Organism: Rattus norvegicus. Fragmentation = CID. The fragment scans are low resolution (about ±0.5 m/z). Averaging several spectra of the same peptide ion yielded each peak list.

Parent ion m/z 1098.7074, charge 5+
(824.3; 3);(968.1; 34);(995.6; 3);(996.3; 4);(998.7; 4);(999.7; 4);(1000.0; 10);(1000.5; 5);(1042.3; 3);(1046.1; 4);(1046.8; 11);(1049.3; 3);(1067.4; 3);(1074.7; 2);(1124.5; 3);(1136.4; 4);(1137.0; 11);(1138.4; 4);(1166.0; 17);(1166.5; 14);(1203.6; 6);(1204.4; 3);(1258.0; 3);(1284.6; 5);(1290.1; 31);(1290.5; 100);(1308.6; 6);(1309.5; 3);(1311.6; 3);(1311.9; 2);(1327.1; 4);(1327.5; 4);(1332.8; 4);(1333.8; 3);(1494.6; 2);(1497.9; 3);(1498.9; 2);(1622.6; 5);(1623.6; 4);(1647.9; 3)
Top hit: FTPFTTSDVAAGLWQPYLSDPSNPQEAEWNQQTFDHLQSC[Carbamidomethyl]LHSPNAEK, 0.90
Mods: carbamidomethylation on C40; Formula: C244H350N64O80S; Theoretical neutral mass: 5488.5007 Da; Share of listed intensity explained: 56%; Source protein: D-amino-acid oxidase (Dao, O35078); Residues: 38-85; Protein's organism: Rattus norvegicus
Fragment annotation:
1290.5	b13-H2O
1290.1	y33³⁺
1166.0	y30³⁺
1137.0	y29³⁺
1308.6	b13
1622.6	b15
996.3	b9
1138.4	b11
1623.6	b15 13C
1309.5	b13 13C
1049.3	b10-H2O
1067.4	b10
1494.6	b14